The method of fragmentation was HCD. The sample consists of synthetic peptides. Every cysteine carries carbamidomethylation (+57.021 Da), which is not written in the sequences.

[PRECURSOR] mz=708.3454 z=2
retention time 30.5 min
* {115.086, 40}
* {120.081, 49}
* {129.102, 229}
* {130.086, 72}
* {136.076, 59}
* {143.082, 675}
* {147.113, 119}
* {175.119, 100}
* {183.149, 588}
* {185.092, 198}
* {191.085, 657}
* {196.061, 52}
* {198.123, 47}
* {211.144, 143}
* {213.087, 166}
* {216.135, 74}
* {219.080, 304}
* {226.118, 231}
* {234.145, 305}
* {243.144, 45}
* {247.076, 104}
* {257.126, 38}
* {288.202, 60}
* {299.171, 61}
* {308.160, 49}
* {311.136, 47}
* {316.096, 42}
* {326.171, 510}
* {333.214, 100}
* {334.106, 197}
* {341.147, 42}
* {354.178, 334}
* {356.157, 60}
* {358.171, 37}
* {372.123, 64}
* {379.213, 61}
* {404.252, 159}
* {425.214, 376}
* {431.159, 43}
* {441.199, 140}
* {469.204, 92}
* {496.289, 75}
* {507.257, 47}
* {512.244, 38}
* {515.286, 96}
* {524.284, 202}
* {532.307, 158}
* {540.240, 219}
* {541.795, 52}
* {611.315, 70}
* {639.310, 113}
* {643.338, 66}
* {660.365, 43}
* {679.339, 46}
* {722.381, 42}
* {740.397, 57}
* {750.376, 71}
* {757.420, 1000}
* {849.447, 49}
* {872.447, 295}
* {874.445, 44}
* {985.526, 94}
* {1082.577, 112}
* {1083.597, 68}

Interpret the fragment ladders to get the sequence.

Given a precursor m/z of 708.3454 and a charge of 2+, the neutral mass equals 1414.676 Da.

Series: y; read from: C-terminus; start: water plus a proton (19.018):
y1 147.113: +128.095 = K
y2 234.145: +87.032 = S
y3 333.214: +99.069 = V
y4 404.252: +71.038 = A
y5 532.307: +128.055 = Q
y6 660.365: +128.058 = Q
y7 757.420: +97.055 = P
y8 872.447: +115.027 = D
y9 985.526: +113.079 = L/I
y10 1082.577: +97.051 = P
From the final y ion to the full peptide (MH+): 333.11 = a gap (could be M(+15.99) + W, in either order)

b fragments, read from the N-terminus, starting with one proton (1.007):
b2 219.080: +218.073 = a gap (could be A + M(+15.99), or M + S, in either order)
b3 334.106: +115.026 = D
b4 431.159: +97.053 = P

These steps get as far as <gap 218.073>DPLDPQQAVSK, leaving the gaps open. L is written for L/I.

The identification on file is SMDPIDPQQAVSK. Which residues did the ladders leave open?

Gap 218.073 -> SM (218.073)
Its calculated mass is 1414.676 Da, and the precursor gives 1414.676.

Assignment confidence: 99%
Fragment assignments: 147.113 -> y1, 234.145 -> y2, 333.214 -> y3, 404.252 -> y4, 532.307 -> y5, 660.365 -> y6, 757.420 -> y7, 379.213 -> y7^2, 872.447 -> y8, 985.526 -> y9, 1082.577 -> y10, 541.795 -> y10^2, 219.080 -> b2, 334.106 -> b3, 431.159 -> b4, 129.102 -> y1-H2O, 130.086 -> y1-NH3, 216.135 -> y2-H2O, 515.286 -> y5-NH3, 643.338 -> y6-NH3, 740.397 -> y7-NH3, 316.096 -> b3-H2O, 191.085 -> a2, 183.149 -> internal PI-CO, 185.092 -> internal DP-CO, 198.123 -> internal PQ-CO, 211.144 -> internal PI, 213.087 -> internal DP, 226.118 -> internal PQ, 247.076 -> internal MD, 257.126 -> internal QQ, 299.171 -> internal QAV, 326.171 -> internal DPI, 341.147 -> internal DPQ, 354.178 -> internal PQQ, 425.214 -> internal PQQA, 441.199 -> internal DPID, 469.204 -> internal DPQQ, 524.284 -> internal PQQAV, 611.315 -> internal PQQAVS, 679.339 -> internal PIDPQQ